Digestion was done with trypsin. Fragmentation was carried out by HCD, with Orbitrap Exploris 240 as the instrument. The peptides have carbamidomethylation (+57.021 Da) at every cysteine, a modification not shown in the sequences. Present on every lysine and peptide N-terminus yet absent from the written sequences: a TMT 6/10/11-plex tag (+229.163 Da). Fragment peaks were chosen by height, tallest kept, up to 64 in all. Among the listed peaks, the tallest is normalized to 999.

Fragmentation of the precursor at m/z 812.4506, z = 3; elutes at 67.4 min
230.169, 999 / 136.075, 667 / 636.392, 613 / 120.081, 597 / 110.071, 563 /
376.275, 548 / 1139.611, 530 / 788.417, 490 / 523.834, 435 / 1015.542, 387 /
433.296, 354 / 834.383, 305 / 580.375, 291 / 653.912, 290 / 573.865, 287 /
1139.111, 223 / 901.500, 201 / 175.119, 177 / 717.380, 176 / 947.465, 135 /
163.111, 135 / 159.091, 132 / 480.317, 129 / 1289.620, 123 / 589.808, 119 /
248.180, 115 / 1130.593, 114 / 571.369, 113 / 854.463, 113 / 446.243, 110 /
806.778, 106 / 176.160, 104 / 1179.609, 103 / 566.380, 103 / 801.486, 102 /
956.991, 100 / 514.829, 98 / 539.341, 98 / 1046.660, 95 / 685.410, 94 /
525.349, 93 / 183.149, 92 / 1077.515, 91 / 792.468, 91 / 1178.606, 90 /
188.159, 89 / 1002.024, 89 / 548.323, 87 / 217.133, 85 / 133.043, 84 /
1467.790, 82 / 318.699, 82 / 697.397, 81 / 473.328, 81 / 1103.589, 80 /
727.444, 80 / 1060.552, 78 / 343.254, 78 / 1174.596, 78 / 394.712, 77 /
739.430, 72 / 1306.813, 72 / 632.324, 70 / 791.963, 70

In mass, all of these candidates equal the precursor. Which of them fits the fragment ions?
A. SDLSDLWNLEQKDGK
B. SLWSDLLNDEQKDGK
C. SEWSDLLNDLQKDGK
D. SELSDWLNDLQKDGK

C: SEWSDLLNDLQKDGK. Matched b and y ion counts: 4 for A, 4 for B, 13 for C and 10 for D.

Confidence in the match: 99%
Fragment ions:
- 230.169: cleaved tag
- 376.275: y1
- 433.296: y2
- 834.383: b5
- 573.865: y6++
- 947.465: b6
- 159.091: immonium W
- 1289.620: b9
- 446.243: b2
- 806.778: p-NH3+++
- 801.486: y10++
- 1002.024: b13++
- 548.323: y3
- 1060.552: b7
- 1174.596: b8
- 632.324: b3